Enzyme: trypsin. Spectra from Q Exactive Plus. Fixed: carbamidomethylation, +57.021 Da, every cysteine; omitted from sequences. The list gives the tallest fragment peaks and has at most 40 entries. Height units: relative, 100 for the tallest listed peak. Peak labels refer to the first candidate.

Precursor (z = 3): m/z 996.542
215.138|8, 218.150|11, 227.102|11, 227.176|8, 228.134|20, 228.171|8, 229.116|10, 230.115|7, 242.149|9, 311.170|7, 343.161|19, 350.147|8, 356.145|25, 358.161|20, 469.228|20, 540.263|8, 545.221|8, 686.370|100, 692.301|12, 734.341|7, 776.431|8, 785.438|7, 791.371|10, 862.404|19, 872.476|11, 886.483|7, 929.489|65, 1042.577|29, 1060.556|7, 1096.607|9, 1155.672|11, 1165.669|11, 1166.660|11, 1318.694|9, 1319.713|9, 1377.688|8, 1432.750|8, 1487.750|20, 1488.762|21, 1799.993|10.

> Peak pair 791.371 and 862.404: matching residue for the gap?
The spacing of 71.033 matches alanine (A), whose residue mass is 71.037.

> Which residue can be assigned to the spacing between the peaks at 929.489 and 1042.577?
Gap 113.088: leucine or isoleucine (L/I), residue mass 113.084.

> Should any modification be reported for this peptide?
No reportable modification.

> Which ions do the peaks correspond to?
int TI 215.14, y2 218.15, int PE 227.10, int II 227.18, b3 228.13, int VK 228.17, b4 343.16, int YW 350.15, int PEE 356.15, int PEEI 469.23, int PEEIA 540.26, y6 686.37, b6 692.30, y7 785.44, b7 791.37, b8 862.40, y8 872.48, y9 929.49, y10 1042.58, b10 1060.56, y12 1318.69, y17 1799.99

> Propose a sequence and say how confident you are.
GAVDYWVAVVKPGTIIFEIGSVPEEIAK, probability 99%

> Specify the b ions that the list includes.
b3, b4, b6, b7, b8 and b10.

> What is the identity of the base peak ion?
m/z: 686.370 | Ion: y6 | Description: the last 6 residues (PEEIAK), charge 1+

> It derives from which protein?
Large ribosomal subunit protein uL16c (rpl16, A0T0I6), residues 88 to 115.

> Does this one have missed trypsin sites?
Zero.